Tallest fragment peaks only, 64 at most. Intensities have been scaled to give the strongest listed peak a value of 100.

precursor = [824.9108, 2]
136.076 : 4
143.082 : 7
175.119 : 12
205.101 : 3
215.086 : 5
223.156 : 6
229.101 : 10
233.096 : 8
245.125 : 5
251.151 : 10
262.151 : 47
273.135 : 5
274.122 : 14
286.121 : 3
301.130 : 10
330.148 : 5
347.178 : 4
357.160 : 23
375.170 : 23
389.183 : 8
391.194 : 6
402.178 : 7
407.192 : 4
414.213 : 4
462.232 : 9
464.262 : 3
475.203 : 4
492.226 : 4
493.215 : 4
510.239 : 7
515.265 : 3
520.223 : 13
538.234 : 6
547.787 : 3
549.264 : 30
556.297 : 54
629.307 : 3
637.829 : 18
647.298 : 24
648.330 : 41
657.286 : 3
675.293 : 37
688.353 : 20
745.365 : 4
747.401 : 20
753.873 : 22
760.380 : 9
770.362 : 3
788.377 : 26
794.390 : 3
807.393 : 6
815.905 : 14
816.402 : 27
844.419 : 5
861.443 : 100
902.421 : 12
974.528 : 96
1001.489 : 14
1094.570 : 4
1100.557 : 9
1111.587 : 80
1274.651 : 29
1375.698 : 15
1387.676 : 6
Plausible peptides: {"AAMTYHLNVVSAESR": "confident, 99%"}
Modifications: none
Elemental formula: C70H113N21O23S
Monoisotopic mass: 1647.8039 Da
Mass error: +1.9 ppm
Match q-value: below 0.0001
From protein: ATP synthase epsilon chain (atpC, Q7NA95)
Location: 2-16
Protein's organism: Photorhabdus laumondii
Stretches of unproven order: none
Peak identities:
Imm-Y 136.076
b(2) 143.082
y(1) 175.119
internal MT-CO 205.101
internal MT-H2O 215.086
internal HL-CO 223.156
internal MT 233.096
y(2)-NH3 245.125
internal HL 251.151
y(2) 262.151
internal YH-CO 273.135
b(3) 274.122
internal YH 301.130
a(4) 347.178
b(4)-H2O 357.160
b(4) 375.170
y(3) 391.194
internal TYH 402.178
internal YHL 414.213
y(4) 462.232
internal HLNV 464.262
a(5) 510.239
internal TYHL 515.265
b(5)-H2O 520.223
b(5) 538.234
y(10)-NH3++ 547.787
y(5) 549.264
y(10)++ 556.297
y(11)++ 637.829
a(6) 647.298
y(6) 648.330
b(6)-H2O 657.286
b(6) 675.293
y(12)++ 688.353
y(13)-NH3++ 745.365
y(7) 747.401
y(13)++ 753.873
a(7) 760.380
b(7)-H2O 770.362
b(7) 788.377
precursor-H2O++ 815.905
precursor-NH3++ 816.402
y(8)-NH3 844.419
y(8) 861.443
b(8) 902.421
y(9) 974.528
b(9) 1001.489
y(10)-NH3 1094.570
b(10) 1100.557
y(10) 1111.587
y(11) 1274.651
y(12) 1375.698
b(13) 1387.676

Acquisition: The sample material stems from Photorhabdus laumondii. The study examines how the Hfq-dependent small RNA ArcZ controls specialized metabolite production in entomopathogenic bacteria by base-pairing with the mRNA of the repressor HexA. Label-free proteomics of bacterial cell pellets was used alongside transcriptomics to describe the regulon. The peptides come from proteins digested with trypsin. Acquisition was done on Q Exactive.